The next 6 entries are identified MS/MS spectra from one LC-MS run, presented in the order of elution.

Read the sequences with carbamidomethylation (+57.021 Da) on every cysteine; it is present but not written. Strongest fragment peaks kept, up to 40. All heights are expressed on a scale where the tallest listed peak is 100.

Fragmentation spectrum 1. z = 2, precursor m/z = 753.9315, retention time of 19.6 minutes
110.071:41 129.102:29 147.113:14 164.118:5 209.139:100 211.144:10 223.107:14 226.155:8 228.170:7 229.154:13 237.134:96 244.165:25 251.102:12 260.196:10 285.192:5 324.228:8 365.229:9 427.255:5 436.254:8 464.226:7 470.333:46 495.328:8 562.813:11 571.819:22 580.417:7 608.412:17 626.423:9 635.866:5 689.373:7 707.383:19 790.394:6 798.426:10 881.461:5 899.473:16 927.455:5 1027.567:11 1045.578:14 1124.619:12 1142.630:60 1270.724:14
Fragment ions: 209.14 a2+, 237.13 b2+, 1142.63 y11+, 110.07 imm(H), 129.10 y1-H2O+, 244.17 y2+, 571.82 y11++, 707.38 y7+, 1270.72 y12+, 147.11 y1+, 1045.58 y10+, 1124.62 y11-H2O+, 562.81 y11-H2O++, 1027.57 y10-H2O+, 211.14 int(LP), 365.23 b3+, 226.16 y2-H2O+, 436.25 int(PPQL), 464.23 int(PAGHT), 689.37 y7-H2O+, 228.17 int(VK), 635.87 y12++
Sequences that fit:
* HVKPPQLPAGHTPK (very likely)
Elemental formula: C69H111N21O17
Calculated monoisotopic mass: 1505.8467 Da
Precursor error: +1.2 ppm
Species: Homo sapiens

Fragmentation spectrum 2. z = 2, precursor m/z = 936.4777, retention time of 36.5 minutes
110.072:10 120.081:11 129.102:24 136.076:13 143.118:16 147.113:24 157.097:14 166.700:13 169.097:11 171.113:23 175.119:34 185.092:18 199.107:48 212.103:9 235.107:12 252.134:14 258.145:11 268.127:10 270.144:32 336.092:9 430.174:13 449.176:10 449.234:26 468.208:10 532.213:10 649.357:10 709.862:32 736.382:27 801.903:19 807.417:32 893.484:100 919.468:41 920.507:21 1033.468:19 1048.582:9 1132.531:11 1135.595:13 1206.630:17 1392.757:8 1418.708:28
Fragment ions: 199.11 b2+, 270.14 b3+, 807.42 y8+, 709.86 y14++, 1418.71 y14+, 736.38 y7+, 449.23 y4+, 129.10 y1-H2O+, 147.11 y1+, 171.11 a2+, 920.51 y9+, 801.90 y16++, 185.09 int(PS), 1206.63 y12+, 157.10 int(PS-CO), 252.13 b3-H2O+, 1135.60 y11+, 169.10 int(PA), 258.15 y2-NH3+, 468.21 int(PSPDA), 649.36 y6+
Sequences that fit:
* TPAPSPDASQLASSLSSQK (near certain)
Elemental formula: C78H130N22O31
Calculated monoisotopic mass: 1870.9272 Da
Precursor error: +7.3 ppm
Species: Homo sapiens

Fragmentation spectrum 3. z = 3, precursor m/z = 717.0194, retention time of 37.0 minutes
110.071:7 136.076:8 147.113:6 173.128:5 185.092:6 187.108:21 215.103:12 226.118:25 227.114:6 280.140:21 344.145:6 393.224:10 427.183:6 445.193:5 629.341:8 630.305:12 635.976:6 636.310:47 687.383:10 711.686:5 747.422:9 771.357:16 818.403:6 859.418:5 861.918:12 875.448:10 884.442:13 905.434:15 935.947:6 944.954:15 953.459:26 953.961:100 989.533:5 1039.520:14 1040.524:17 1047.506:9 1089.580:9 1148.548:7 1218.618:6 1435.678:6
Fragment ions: 953.46 y17++, 226.12 b2-H2O+, 771.36 y6+, 944.95 y17-NH3++, 884.44 y7+, 1047.51 y8+, 136.08 imm(Y), 1148.55 y9+, 110.07 imm(H), 635.98 y17+++, 147.11 y1+
Sequences that fit:
* (carb)-TVPSSSLGTQTYICNVNHK (very likely)
Elemental formula: C90H145N27O32S
Calculated monoisotopic mass: 2148.0270 Da
Precursor error: +4.4 ppm

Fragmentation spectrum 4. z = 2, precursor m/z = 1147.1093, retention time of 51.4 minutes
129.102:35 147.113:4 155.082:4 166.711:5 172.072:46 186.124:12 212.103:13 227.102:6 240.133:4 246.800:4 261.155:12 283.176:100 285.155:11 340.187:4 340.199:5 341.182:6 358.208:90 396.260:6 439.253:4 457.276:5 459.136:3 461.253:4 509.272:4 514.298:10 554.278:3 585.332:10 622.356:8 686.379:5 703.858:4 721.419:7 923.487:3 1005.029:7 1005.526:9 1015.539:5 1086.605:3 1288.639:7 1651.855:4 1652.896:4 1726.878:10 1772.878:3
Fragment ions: 283.18 int(PGK), 358.21 y3+, 172.07 b1+, 129.10 y1-H2O+, 212.10 int(PN), 186.12 int(GK), 261.16 y2+, 285.16 b2+, 1726.88 y17+, 514.30 y5+, 585.33 y6+, 1005.53 y20++ isotope, 622.36 int(PGKPEI), 1288.64 y13+, 1005.03 y20++, 341.18 y3-NH3+, 227.10 int(PE), 396.26 int(IPGK), 686.38 y7+, 457.28 y4+, 340.20 y3-H2O+, 1015.54 y10+, 509.27 int(PGKPE), 147.11 y1+, 340.19 int(PEI), 439.25 int(PEIV), 155.08 int(PG), 554.28 int(PEIVD)
Sequences that fit:
* (carb)-QIPGKPEIVDSASELTAGVPNK (near certain)
Elemental formula: C99H165N27O35
Calculated monoisotopic mass: 2292.1961 Da
Precursor error: +3.4 ppm
Species: Homo sapiens

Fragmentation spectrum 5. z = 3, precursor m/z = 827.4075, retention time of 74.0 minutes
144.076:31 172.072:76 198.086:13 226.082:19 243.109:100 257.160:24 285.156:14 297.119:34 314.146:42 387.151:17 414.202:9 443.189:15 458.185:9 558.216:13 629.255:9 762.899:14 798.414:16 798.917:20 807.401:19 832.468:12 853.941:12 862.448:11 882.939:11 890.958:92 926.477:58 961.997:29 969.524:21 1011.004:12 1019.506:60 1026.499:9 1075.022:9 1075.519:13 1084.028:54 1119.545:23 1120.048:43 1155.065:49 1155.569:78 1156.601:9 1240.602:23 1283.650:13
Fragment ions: 243.11 b2+, 890.96 y16++, 1155.57 y22++ isotope, 172.07 b1+, 1019.51 y19++, 926.48 y17++, 1084.03 y20++, 1155.07 y22++, 1120.05 y21++ isotope, 314.15 b3+, 297.12 b3-NH3+, 144.08 a1+, 962.00 y18++, 257.16 y2-NH3+, 1119.55 y21++, 1240.60 prec++, 969.52 y8+, 798.92 y14++ isotope, 226.08 b2-NH3+, 387.15 int(AAED), 798.41 y14++, 443.19 b4+, 762.90 y13++, 1075.52 y20-NH3++, 1283.65 y11+, 558.22 b5+, 853.94 y15-NH3++, 832.47 y7+, 1011.00 y19-NH3++, 862.45 y15++, 629.26 b6+, 1075.02 y20-H2O++
Sequences that fit:
* (carb)-QAAEDAAGQALQQADHTWATVVR (near certain)
Elemental formula: C104H162N34O37
Calculated monoisotopic mass: 2479.1840 Da
Precursor error: +6.7 ppm
Species: Homo sapiens

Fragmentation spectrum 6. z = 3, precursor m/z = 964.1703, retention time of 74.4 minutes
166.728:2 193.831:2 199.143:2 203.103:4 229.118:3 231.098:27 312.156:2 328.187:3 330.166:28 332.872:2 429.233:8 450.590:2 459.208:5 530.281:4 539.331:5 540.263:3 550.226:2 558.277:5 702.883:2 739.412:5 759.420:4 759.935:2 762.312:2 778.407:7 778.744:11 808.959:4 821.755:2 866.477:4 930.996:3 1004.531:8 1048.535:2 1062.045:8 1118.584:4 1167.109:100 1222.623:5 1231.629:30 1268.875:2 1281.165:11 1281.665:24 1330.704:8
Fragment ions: 1167.11 y21++, 1231.63 y22++, 330.17 b3+, 231.10 b2+, 1281.67 y23++ isotope, 1281.17 y23++, 1004.53 y18++, 1330.70 y24++, 1062.05 y19++, 429.23 b4+, 539.33 y5+, 558.28 b5+, 739.41 y7+, 1222.62 y22-H2O++, 808.96 y15++, 1118.58 y20++, 866.48 y16++, 759.42 y14++, 203.10 a2+, 530.28 a5+, 229.12 int(EV), 540.26 b5-H2O+, 931.00 y17++, 328.19 int(EVV), 199.14 int(VV), 702.88 y13++, 1048.54 y10+, 312.16 b3-H2O+
Sequences that fit:
* TEVVEPLDFEDVLLSRPPDAEPGPLR (near certain)
Elemental formula: C129H204N32O43
Calculated monoisotopic mass: 2889.4760 Da
Precursor error: +4.5 ppm
Species: Homo sapiens

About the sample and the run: The sample under study is from Homo sapiens. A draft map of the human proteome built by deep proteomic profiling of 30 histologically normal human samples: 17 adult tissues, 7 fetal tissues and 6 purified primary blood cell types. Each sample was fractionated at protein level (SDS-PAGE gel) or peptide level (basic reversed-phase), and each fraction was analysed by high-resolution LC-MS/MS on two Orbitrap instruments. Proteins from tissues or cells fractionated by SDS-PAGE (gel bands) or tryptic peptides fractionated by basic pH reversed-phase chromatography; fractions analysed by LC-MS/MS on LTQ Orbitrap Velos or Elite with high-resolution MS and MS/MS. Sample conditions: clinical group: histologically normal; time: adult; material: lung; extract: basic reversed-phase peptide fractionation; method: basic reversed-phase fractionation, LTQ Orbitrap Velos; fraction: 10. Fragmentation | HCD.